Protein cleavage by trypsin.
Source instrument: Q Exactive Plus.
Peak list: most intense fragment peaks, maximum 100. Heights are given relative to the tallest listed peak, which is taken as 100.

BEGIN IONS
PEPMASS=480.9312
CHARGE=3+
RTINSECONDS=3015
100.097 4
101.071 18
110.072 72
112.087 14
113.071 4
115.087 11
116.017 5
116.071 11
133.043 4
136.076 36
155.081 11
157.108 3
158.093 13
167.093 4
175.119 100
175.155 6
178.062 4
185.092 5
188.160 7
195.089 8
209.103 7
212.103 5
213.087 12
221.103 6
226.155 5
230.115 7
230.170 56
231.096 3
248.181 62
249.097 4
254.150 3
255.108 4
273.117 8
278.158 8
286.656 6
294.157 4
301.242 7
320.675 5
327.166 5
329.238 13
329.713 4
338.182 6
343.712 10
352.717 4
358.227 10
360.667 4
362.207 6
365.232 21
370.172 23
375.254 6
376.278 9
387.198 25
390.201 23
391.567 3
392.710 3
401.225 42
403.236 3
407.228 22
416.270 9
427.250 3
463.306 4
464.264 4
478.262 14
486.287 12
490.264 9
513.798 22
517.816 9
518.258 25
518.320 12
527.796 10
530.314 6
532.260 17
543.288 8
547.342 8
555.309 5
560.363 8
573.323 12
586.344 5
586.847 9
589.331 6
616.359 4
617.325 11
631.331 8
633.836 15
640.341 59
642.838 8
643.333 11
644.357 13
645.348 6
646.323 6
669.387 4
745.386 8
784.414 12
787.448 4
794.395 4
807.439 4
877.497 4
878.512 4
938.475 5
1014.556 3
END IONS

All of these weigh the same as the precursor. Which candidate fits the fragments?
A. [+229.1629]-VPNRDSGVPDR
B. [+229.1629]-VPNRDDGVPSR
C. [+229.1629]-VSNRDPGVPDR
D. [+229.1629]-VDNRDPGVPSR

Select C ([+229.1629]-VSNRDPGVPDR). Matches (b and y ions) = 7 for A, 3 for B, 13 for C and 3 for D.

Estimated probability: 0.99
What each peak is: 112.09 is imm(R-NH3), 157.11 is y1-H2O, 158.09 is y1-NH3, 175.12 is y1, 230.17 is cleaved tag, 254.15 is internal-PGV, 273.12 is y2-NH3, 301.24 is a1, 320.68 is y6++, 329.24 is b1, 343.71 is b4++, 370.17 is y3-NH3, 387.20 is y3, 392.71 is b5-NH3++, 401.23 is b5++, 416.27 is b2, 478.26 is b7++, 527.80 is b8++, 530.31 is b3, 543.29 is y5, 633.84 is b10++, 640.34 is y6, 669.39 is b4-NH3, 784.41 is b5-NH3